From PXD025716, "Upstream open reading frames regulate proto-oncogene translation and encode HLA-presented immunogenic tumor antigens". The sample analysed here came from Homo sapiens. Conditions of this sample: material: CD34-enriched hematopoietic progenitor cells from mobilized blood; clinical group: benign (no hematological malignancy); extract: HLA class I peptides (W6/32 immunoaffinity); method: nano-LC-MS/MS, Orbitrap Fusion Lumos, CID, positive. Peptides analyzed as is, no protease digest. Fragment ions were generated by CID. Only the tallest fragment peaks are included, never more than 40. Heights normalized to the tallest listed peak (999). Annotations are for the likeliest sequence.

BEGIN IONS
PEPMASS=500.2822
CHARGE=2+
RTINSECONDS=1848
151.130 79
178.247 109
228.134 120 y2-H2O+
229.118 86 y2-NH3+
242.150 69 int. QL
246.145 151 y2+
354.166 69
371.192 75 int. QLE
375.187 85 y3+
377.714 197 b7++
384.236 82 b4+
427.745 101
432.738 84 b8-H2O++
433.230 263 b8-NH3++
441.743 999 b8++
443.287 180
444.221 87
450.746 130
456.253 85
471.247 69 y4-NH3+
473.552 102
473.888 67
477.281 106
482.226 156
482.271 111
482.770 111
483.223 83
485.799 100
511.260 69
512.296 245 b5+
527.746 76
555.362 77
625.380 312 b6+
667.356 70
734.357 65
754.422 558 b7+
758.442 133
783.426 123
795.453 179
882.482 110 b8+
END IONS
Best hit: GRVAQLEQV (prob. 99%)
Mods: none
Elemental formula: C42H74N14O14
Monoisotopic mass: 998.5509 Da
Matched intensity: 59%
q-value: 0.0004
Protein match: Small nuclear ribonucleoprotein Sm D3 (SNRPD3, P62318)
Residues: 53-61
Organism: Homo sapiens
Order taken from the database: G1-A4